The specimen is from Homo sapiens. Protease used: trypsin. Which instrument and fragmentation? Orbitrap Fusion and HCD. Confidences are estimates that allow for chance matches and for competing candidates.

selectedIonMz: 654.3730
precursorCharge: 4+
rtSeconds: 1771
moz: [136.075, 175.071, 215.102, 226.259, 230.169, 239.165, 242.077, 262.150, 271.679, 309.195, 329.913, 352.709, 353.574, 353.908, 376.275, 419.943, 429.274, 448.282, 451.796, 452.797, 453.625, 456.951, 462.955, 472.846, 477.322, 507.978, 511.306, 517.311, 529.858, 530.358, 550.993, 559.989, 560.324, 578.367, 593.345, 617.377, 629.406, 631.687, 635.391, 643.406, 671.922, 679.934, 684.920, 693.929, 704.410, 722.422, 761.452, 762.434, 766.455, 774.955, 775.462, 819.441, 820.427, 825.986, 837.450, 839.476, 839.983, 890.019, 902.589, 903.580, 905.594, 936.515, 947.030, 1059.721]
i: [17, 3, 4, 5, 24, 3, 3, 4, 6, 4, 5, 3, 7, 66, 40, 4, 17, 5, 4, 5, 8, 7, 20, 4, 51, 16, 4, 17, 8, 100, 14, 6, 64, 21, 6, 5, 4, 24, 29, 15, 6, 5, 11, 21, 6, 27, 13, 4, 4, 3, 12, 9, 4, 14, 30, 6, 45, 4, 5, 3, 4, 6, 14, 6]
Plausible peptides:
#1 (+229.16)-K(+229.16)K(+229.16)DPETYEVDSGTTK(+229.16), 99%
Mods: a TMT 6/10/11-plex tag on the N-terminus, a TMT 6/10/11-plex tag on K1, a TMT 6/10/11-plex tag on K2 and a TMT 6/10/11-plex tag on K15
Elemental formula: C104[13C]16H196N22[15N]4O37
Calculated mass: 2613.4673 Da
Precursor mass error: -1.7 ppm
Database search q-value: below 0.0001
From protein: DNA-directed RNA polymerase I subunit RPA43 (POLR1F, Q3B726)
Location: 232-246
Observed mass: 2613.463 Da
Stretches of unproven order: K1-K2, P4-E5
Peak annotations: {"530.358": "b(3)^2", "353.908": "b(3)^3", "560.324": "b(8)^3", "477.322": "y(2)", "839.983": "b(8)^2", "376.275": "y(1)", "837.450": "y(6)", "635.391": "y(4)", "722.422": "y(5)", "230.169": "tag ion", "631.687": "b(10)^3", "693.929": "b(6)^2", "578.367": "y(3)", "462.955": "b(6)^3", "429.274": "b(5)^3", "517.311": "b(7)^3", "136.075": "immonium Y", "643.406": "b(5)^2", "947.030": "b(10)^2", "775.462": "b(7)^2", "684.920": "b(6)-18^2", "819.441": "y(6)-18", "936.515": "y(7)", "704.410": "y(5)-18", "593.345": "b(9)^3", "617.377": "y(4)-18", "820.427": "y(6)-17", "766.455": "b(7)-18^2", "309.195": "y(4)-18^2", "472.846": "b(2)^2", "215.102": "internal VD", "352.709": "y(5)-18^2", "239.165": "y(2)^2"}